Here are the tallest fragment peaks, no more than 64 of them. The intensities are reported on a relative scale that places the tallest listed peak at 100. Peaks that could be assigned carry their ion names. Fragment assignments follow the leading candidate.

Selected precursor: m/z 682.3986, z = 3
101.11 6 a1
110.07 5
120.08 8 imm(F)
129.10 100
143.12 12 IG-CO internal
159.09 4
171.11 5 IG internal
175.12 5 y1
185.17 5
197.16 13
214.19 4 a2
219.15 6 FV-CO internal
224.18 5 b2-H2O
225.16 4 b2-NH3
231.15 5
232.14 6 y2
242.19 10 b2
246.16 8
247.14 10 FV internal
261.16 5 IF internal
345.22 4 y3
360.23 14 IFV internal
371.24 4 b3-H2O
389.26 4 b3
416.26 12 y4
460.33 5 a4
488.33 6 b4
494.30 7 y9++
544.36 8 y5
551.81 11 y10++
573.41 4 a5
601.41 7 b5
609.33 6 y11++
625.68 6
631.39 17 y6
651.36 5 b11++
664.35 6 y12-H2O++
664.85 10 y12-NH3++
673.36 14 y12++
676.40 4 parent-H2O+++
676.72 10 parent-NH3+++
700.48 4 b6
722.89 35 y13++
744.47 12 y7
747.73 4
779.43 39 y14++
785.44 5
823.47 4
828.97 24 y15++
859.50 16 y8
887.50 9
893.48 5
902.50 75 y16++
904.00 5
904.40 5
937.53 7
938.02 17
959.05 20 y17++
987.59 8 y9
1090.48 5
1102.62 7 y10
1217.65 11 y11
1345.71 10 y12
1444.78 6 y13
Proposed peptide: KIFVIVQDDKDLSKAIGR (confidence 99%)
PTMs: none
Molecular formula: C92H157N25O27
Monoisotopic mass: 2044.1681 Da
Mass error: +2.9 ppm
Matched intensity: 71%
Bond coverage: 17 of 17
Source protein: Transcription termination/antitermination protein NusA (nusA, B2UQQ4)
Protein positions: 308-325
Protein's organism: Akkermansia muciniphila
Observed mass: 2044.174 Da
Stretches of unproven order: none

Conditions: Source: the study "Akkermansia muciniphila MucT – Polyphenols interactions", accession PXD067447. Taxonomy: Akkermansia muciniphila ATCC BAA-835. The sample: strain: MucT (ATCC BAA-835); material: cells; medium: basal medium; treatment: vehicle control; time: 12 h. Digestion protease: trypsin. Mass spectrometer Orbitrap Exploris 480, fragmentation HCD.